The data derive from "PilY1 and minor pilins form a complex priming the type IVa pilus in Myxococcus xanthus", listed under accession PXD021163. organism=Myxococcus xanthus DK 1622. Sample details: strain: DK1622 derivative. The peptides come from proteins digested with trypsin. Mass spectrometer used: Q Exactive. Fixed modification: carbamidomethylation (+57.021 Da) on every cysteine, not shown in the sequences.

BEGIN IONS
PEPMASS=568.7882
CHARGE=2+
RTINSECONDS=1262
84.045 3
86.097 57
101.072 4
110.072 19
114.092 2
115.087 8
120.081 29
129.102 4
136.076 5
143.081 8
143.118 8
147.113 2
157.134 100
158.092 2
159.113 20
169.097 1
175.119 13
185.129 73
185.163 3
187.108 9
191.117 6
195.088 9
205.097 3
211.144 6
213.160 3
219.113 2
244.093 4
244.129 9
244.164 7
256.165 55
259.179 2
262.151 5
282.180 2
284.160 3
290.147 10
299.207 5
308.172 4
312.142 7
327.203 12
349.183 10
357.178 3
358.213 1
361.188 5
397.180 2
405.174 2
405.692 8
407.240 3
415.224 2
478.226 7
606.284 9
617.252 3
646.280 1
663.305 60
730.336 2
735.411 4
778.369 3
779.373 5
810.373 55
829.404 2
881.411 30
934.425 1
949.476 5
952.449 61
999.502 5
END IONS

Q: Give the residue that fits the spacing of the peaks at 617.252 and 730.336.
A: A residue mass of 113.084, that of leucine or isoleucine (L/I), matches the observed gap of 113.084.

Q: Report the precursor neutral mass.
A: Using (m/z − 1.00728) × 2, the mass is 1135.562 Da.

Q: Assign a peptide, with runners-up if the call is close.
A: HGLVLPDDDR
Probability: 99%

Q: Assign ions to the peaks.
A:
- 86.097: imm. L/I
- 110.072: imm. H
- 158.092: y1-NH3
- 175.119: y1
- 195.088: b2
- 290.147: y2
- 308.172: b3
- 405.174: y3
- 407.240: b4
- 617.252: y5
- 730.336: y6
- 829.404: y7
- 999.502: y9

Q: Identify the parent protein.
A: Haloacid dehalogenase-like hydrolase (MXAN_2665, Q1D8Y9), residues 158 to 167.